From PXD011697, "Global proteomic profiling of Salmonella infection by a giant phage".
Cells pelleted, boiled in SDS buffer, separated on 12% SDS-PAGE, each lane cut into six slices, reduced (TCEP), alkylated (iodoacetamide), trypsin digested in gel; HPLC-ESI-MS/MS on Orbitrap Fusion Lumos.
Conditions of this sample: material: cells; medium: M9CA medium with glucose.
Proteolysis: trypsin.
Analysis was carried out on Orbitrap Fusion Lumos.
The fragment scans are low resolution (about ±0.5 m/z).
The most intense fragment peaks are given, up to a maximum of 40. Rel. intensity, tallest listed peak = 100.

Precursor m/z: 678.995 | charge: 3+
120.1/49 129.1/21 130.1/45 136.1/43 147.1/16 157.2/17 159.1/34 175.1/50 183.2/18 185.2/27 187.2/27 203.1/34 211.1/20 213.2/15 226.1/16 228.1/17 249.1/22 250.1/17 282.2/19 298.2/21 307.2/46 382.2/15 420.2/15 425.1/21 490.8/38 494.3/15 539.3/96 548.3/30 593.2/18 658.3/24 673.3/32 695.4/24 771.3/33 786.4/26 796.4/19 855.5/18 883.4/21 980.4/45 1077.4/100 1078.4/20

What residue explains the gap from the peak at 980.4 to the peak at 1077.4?
The match is proline (P): gap 97.0, residue mass 97.1.

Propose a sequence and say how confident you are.
TTINYFAM[+15.9949]PPSTFGAIC[+57.0215]K
Probability: 99%

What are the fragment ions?
147.1: y1, 307.2: y2, 420.2: y3, 548.3: y5, 695.4: y6, 796.4: y7, 883.4: y8, 980.4: y9, 490.8: y9 2+, 1077.4: y10, 539.3: y10 2+, 203.1: b2, 593.2: b5, 129.1: y1-H2O, 185.2: b2-H2O, 298.2: b3-H2O, 175.1: a2, 673.3: p-H2O 3+, 120.1: imm(F), 136.1: imm(Y), 1078.4: y10 M+1

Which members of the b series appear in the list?
b2 and b5.

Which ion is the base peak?
The m/z 1077.4 peak is y10, meaning the last 10 residues (PPSTFGAICK), charge 1+.

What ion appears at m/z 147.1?
What appears at m/z 147.1 is y1, namely the last residue (K), charge 1+.

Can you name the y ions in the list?
y1, y2, y3, y5, y6, y7, y8, y9 and y10.